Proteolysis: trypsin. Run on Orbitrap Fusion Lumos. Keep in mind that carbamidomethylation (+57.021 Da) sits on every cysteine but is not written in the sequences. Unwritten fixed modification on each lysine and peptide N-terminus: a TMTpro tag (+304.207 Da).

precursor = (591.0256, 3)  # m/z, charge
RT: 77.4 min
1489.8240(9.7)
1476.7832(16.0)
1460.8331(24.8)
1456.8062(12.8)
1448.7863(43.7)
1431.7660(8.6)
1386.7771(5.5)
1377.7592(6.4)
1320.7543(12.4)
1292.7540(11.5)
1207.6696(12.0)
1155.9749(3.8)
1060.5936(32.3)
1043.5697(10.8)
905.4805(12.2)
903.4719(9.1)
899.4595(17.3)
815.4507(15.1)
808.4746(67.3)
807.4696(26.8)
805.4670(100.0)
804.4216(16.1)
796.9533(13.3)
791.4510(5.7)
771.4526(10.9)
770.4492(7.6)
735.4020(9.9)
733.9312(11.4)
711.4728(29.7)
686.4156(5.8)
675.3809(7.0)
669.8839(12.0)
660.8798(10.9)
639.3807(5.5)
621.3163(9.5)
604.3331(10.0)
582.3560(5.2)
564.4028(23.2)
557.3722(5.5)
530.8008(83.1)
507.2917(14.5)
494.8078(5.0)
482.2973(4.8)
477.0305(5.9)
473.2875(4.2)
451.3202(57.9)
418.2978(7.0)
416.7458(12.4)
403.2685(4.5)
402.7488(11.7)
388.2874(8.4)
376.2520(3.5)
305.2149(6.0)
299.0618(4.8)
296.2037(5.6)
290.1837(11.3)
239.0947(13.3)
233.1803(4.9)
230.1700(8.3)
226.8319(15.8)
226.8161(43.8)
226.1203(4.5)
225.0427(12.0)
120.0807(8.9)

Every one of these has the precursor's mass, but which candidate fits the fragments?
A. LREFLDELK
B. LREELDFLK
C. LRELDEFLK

B; LREELDFLK. Series b and y, matched ions: 9 for A, 12 for B and 10 for C.

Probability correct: 0.99
Peaks accounted for: {"120.0807": "Imm-F", "305.2149": "tag ion", "416.7458": "b4^2+", "418.2978": "b1", "451.3202": "y1", "473.2875": "b5^2+", "530.8008": "b6^2+", "557.3722": "b2-NH3", "564.4028": "y2", "604.3331": "b7^2+", "660.8798": "b8^2+", "686.4156": "b3-NH3", "711.4728": "y3", "815.4507": "b4-NH3", "1043.5697": "b6-NH3", "1060.5936": "b6", "1207.6696": "b7", "1292.7540": "a8", "1320.7543": "b8"}